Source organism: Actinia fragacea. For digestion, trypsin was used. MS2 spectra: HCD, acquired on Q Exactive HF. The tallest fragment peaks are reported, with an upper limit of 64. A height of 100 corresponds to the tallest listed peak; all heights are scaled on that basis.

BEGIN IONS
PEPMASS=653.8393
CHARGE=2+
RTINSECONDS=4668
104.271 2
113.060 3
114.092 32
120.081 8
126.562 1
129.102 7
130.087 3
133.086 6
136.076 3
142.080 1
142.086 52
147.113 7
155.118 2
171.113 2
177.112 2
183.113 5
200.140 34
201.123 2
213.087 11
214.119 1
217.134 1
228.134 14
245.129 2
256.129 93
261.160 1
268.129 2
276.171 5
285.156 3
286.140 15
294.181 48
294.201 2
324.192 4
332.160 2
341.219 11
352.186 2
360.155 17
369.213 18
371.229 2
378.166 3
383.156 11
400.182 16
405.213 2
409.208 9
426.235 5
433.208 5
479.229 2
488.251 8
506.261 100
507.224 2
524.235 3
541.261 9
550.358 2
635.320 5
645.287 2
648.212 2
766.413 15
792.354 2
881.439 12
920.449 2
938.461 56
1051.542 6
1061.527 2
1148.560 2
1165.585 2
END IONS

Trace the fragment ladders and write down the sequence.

Precursor m/z = 653.8393, charge = 2+, neutral mass = 1305.664 Da.

y ions in order from the C-terminus, measured from water plus a proton (19.018):
y1 147.113: +128.095 = K
y2 294.181: +147.068 = F
y3 409.208: +115.027 = D
y4 506.261: +97.053 = P
y6 766.413: +260.152 = a gap that may be F + L/I (this step gives no order)
y7 881.439: +115.026 = D
y8 938.461: +57.022 = G
y9 1051.542: +113.081 = L/I
y10 1165.585: +114.043 = N
Gap from the last y ion to MH+: 141.09 = V with the terminal +42.01

b series (read from the N-terminus; start 1.007, a proton):
b1 142.086: +141.079 = V with the terminal +42.01
b2 256.129: +114.043 = N
b3 369.213: +113.084 = L/I
b4 426.235: +57.022 = G
b5 541.261: +115.026 = D

So far the sequence reads [Acetyl]-VNLGD[gap 260.152]PDFK, with masses in place of the unread parts. Read L as L or I.

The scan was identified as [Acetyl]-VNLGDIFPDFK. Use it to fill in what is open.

Gap 260.152 -> IF (260.152)
Total: 1305.661 Da calculated, 1305.664 Da from the precursor.

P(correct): 99%
Fragment matches:
114.092 → a_1
120.081 → immonium F
129.102 → y_1-H2O
130.087 → y_1-NH3
142.086 → b_1
147.113 → y_1
171.113 → internal LG
213.087 → internal PD
217.134 → internal FP-CO
228.134 → a_2
245.129 → internal FP
256.129 → b_2
261.160 → internal IF
276.171 → y_2-H2O
285.156 → internal NLG
286.140 → internal LGD
294.181 → y_2
341.219 → a_3
352.186 → b_3-NH3
360.155 → internal FPD
369.213 → b_3
400.182 → internal NLGD
409.208 → y_3
426.235 → b_4
433.208 → internal GDIF
488.251 → y_4-H2O
506.261 → y_4
507.224 → internal FPDF
524.235 → b_5-NH3
541.261 → b_5
635.320 → y_5-H2O
766.413 → y_6
881.439 → y_7
920.449 → y_8-H2O
938.461 → y_8
1051.542 → y_9
1148.560 → y_10-NH3
1165.585 → y_10